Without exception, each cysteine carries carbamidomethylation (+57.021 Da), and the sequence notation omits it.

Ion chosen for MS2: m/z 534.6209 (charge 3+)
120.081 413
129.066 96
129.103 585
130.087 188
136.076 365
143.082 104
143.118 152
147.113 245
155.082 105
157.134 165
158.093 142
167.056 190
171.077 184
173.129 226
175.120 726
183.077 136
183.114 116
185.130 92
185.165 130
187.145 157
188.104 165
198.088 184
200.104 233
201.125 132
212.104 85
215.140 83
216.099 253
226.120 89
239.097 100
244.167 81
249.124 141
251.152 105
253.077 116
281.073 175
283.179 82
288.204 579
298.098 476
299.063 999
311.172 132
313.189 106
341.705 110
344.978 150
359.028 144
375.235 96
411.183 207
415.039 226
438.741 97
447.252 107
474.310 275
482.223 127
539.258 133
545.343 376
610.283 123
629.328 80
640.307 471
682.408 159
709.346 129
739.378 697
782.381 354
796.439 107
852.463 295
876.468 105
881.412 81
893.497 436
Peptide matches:
* CHLAQVPNHAVVTR, 99%
Molecular formula: C68H112N24O19S | Calculated mass: 1600.8256 Da | Bonds covered: 11 of 13 | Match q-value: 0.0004 | Organism: Cavia porcellus | Residues the ladder does not order: C1-H2, V12-T13
Fragment assignments:
- y1-NH3, 158.093
- y1, 175.120
- b2, 298.098
- internal VPN, 311.172
- internal LAQ, 313.189
- y6²⁺, 341.705
- y3, 375.235
- b3, 411.183
- y8-NH3²⁺, 438.741
- y8²⁺, 447.252
- y4, 474.310
- b4, 482.223
- y5, 545.343
- b5, 610.283
- y6, 682.408
- b6, 709.346
- y7, 796.439
- y8-NH3, 876.468
- y8, 893.497

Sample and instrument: The study covers Rattus norvegicus and Cavia porcellus. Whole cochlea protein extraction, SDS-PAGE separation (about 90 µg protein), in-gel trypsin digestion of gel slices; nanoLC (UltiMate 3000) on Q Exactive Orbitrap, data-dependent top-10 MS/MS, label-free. Sample conditions: run type: fraction series; material: cochlea (whole tissue); health: healthy; extract: SDS-PAGE in-gel trypsin digest; fraction: gel slice 3. Protease: trypsin. Instrument: Q Exactive (fragmentation by HCD).